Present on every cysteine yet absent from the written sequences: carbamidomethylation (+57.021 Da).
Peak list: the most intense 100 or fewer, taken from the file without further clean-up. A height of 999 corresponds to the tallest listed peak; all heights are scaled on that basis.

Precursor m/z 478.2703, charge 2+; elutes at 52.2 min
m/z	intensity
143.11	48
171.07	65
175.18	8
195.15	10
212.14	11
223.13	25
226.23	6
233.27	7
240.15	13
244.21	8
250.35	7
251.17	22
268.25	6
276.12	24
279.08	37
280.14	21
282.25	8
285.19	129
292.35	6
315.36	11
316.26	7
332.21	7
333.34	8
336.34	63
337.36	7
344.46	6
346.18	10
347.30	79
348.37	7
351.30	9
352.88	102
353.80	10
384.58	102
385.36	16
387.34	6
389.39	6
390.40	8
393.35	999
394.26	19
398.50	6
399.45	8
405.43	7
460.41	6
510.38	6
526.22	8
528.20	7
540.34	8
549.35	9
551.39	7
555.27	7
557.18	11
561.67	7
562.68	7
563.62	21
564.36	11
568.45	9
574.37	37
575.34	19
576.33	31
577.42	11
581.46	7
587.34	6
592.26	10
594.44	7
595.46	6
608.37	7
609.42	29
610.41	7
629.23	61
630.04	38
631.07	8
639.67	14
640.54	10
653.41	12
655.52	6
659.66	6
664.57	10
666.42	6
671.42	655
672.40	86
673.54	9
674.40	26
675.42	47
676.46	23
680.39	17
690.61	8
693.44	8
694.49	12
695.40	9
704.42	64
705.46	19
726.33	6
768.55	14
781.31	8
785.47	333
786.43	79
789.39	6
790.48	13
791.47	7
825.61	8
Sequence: GINPNIATR, probability 99%
Molecular formula: C40H70N14O13
Theoretical neutral mass: 954.5247 Da
Share of listed intensity explained: 70%
Bonds covered: 5 of 8
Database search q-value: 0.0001
Protein match: General secretion pathway protein GspK (B9G79_10930, A0A1Z3NDF9)
Residues the ladder does not order: G1-I2, N5-I6, T8-R9
Ion assignments: a2 = 143.11, b2 = 171.07, y2 = 276.12, b3 = 285.19, y6 2+ = 336.34, y3 = 347.30, y7-H2O 2+ = 384.58, y7 2+ = 393.35, y5 = 574.37, b6 = 609.42, b6 isotope = 610.41, y6 = 671.42, y6 isotope = 672.40, y7 = 785.47, y7 isotope = 786.43

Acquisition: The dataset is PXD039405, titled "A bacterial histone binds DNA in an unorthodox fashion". Conditions of this sample: organism: Bdellovibrio bacteriovorus; material: cells; extract: sucrose gradient top fraction (soluble cytosolic proteins); method: LTQ Orbitrap Velos, CID, 120 min stepped gradient. Digest: trypsin. MS/MS fragmentation: CID. Fragment tolerance: 0.5 m/z.